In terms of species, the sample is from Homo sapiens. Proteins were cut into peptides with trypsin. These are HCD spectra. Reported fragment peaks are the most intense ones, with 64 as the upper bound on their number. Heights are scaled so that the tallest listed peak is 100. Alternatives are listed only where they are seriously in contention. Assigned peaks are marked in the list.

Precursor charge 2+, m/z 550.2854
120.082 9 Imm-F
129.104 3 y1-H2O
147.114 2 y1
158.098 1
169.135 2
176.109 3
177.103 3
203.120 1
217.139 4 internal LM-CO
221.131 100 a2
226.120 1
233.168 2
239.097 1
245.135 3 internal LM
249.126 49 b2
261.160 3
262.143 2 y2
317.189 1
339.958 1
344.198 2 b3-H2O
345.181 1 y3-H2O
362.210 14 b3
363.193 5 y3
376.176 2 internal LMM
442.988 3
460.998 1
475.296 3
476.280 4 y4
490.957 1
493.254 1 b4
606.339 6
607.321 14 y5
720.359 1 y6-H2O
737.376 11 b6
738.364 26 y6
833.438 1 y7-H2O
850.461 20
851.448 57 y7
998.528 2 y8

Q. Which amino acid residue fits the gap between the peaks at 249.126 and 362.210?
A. Subtraction gives 113.084, which matches the residue mass of leucine or isoleucine (L/I) (113.084).

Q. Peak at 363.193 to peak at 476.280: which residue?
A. Peak-to-peak difference 113.087; matches leucine or isoleucine (L/I), residue mass 113.084.

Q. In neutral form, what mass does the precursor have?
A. 1098.556 Da, the result of (m/z minus 1.00728) times 2.

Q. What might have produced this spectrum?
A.
#1 TFLMMITN[Deamidated]K - secure